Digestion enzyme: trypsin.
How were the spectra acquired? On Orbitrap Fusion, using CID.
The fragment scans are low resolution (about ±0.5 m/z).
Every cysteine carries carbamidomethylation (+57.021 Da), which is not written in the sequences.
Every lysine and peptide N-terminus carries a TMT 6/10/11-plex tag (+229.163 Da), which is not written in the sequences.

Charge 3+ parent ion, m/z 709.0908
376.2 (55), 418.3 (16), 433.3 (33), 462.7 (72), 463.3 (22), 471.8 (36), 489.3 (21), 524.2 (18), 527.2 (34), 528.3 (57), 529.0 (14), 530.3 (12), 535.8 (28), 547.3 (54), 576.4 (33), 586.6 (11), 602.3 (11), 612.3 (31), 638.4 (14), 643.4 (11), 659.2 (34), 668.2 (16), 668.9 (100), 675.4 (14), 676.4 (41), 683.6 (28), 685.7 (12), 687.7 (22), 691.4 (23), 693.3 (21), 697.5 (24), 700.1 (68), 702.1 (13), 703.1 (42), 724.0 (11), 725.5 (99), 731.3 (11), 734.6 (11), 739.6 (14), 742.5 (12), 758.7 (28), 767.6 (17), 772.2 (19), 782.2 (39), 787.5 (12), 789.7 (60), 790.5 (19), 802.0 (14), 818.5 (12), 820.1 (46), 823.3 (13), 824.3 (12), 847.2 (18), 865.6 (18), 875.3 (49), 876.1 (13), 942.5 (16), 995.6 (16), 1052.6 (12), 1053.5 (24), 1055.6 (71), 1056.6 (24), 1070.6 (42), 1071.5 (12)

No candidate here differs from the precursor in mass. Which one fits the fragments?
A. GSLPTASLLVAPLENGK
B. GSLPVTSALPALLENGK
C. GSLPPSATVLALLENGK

Which one? B, GSLPVTSALPALLENGK.

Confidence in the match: confident
What each peak is: 376.2 = y1; 433.3 = y2; 547.3 = y3; 676.4 = y4; 1070.6 = y8; 535.8 = y8(2+); 820.1 = y14(2+); 942.5 = b8; 471.8 = b8(2+); 1055.6 = b9; 528.3 = b9(2+); 612.3 = b11(2+); 668.9 = b12(2+); 725.5 = b13(2+); 847.2 = b15(2+); 530.3 = y3-17; 462.7 = b8-18(2+); 703.1 = p-18(3+); 1056.6 = b9+i; 1071.5 = y8+i